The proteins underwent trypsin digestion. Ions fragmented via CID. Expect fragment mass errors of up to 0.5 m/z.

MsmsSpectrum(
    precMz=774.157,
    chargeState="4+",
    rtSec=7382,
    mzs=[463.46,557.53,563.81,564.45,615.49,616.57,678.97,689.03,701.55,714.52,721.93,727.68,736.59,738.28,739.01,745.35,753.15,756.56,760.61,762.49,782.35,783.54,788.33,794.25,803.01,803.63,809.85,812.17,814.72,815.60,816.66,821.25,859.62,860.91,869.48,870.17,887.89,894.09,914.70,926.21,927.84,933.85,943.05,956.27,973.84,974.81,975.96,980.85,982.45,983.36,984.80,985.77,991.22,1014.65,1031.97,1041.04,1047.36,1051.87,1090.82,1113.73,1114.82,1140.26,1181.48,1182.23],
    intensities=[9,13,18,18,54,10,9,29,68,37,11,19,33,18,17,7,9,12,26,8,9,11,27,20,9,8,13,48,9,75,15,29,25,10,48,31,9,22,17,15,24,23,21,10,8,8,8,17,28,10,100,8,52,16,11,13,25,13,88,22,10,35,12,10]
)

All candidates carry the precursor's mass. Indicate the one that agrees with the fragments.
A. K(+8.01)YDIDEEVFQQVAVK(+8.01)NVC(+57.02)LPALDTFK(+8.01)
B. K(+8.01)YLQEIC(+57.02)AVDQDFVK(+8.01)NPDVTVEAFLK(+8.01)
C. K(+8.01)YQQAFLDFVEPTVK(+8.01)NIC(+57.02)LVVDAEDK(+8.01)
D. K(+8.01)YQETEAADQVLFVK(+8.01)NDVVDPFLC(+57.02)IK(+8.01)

(B)

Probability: 99%
Explained peaks: y5 (615.49), y6 +V (714.52), y7 +T (815.60), y8 +V (914.70), y14++ (812.17), y15++ +D (869.48), y16++ +Q (933.85), y17++ +D (991.22), b6 (783.54), b8 +C(+57.02)A (1014.65), b9 +V (1113.73), b9++ (557.53), b11++ +DQ (678.97), b12++ +D (736.59), b14++ +FV (859.62), b15++ +K(+8.01) (927.84), b16++ +N (984.80), b18++ +PD (1090.82), b19++ +V (1140.26), y5 iso1 (616.57), y7 iso1 (816.66), b9 iso1 (1114.82)